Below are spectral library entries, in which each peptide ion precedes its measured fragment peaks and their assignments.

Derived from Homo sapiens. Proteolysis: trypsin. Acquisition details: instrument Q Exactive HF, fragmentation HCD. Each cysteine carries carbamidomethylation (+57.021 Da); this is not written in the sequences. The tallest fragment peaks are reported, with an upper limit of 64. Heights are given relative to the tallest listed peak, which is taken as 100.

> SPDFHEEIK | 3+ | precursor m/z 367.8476
(84.045 13) "imm. E-H2O"
(84.081 60) "imm. K-NH3"
(86.097 100) "imm. L/I"
(88.040 8) "imm. D"
(102.055 10) "imm. E"
(104.053 11)
(105.066 11)
(110.072 36) "imm. H"
(120.081 21) "imm. F"
(129.103 63) "y1-H2O"
(130.086 34) "y1-NH3"
(136.076 9)
(143.118 9)
(147.113 50) "y1"
(155.082 8)
(157.097 16) "a2"
(157.134 6)
(159.092 7)
(173.129 14)
(175.119 13)
(185.092 10) "b2"
(195.077 7)
(201.124 7)
(204.135 8)
(213.087 15) "int. PD"
(217.137 11)
(232.140 6)
(235.111 17)
(260.198 21) "y2"
(274.120 5)
(285.135 5) "int. FH"
(289.162 6)
(310.689 6)
(313.634 5)
(328.176 13) "y5(2+)"
(335.675 7)
(338.835 44) "y8(3+)"
(342.708 6)
(371.234 6)
(378.151 11)
(386.219 7)
(396.152 7) "int. HEE"
(400.161 5) "int. DFH"
(401.709 8) "y6(2+)"
(459.223 19) "y7(2+)"
(497.212 6) "int. PDFH"
(500.269 5) "y4-H2O"
(507.751 14) "y8(2+)"
(508.245 7)
(509.240 5) "int. HEEI"
(518.283 12) "y4"
(529.205 6) "int. DFHE"
(533.331 7)
(543.224 6) "int. FHEE"
(547.342 4)
(602.390 5)
(626.257 5) "int. PDFHE"
(655.342 13) "y5"
(656.324 4)
(658.247 15)
(670.341 7)
(755.299 13) "int. PDFHEE"
(802.410 8) "y6"
(917.435 8) "y7"
Confidence: near certain